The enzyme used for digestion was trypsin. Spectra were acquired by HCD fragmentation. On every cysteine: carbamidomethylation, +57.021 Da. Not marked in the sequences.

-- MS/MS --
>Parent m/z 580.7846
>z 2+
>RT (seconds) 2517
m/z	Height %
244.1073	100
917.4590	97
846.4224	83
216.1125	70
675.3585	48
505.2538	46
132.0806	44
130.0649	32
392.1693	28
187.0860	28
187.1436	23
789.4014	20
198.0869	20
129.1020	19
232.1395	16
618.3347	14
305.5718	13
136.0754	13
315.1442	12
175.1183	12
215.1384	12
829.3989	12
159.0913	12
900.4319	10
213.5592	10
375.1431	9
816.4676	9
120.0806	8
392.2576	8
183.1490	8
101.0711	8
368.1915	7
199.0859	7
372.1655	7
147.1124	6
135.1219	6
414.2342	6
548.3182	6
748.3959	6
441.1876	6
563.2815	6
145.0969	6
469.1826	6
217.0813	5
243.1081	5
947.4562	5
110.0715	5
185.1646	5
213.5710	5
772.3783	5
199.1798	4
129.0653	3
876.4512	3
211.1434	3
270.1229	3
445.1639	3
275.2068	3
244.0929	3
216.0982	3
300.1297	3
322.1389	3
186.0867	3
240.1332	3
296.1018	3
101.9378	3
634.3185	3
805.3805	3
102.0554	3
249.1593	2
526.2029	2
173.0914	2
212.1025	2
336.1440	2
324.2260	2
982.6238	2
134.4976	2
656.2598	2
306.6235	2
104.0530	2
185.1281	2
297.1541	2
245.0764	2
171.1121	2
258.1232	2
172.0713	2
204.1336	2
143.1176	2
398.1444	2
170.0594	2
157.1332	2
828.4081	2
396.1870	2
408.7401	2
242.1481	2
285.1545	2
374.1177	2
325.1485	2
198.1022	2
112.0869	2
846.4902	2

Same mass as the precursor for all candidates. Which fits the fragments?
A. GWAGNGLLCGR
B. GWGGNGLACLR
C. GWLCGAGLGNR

A. b and y ion matches: 12 for A, 3 for B and 3 for C.

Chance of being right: 0.99
Labelled peaks:
* 101.0711 = int AG-CO
* 112.0869 = imm. R-NH3
* 129.0653 = int AG
* 143.1176 = int GL-CO
* 159.0913 = imm. W
* 171.1121 = int GL
* 172.0713 = int GN
* 175.1183 = y1
* 216.1125 = a2
* 232.1395 = y2
* 243.1081 = int AGN
* 244.1073 = b2
* 258.1232 = int WA
* 285.1545 = int NGL
* 300.1297 = int AGNG
* 315.1442 = b3
* 372.1655 = b4
* 375.1431 = y3-NH3
* 392.1693 = y3
* 469.1826 = b5-NH3
* 505.2538 = y4
* 526.2029 = b6-NH3
* 618.3347 = y5
* 675.3585 = y6
* 772.3783 = y7-NH3
* 789.4014 = y7
* 829.3989 = y8-NH3
* 846.4224 = y8
* 900.4319 = y9-NH3
* 917.4590 = y9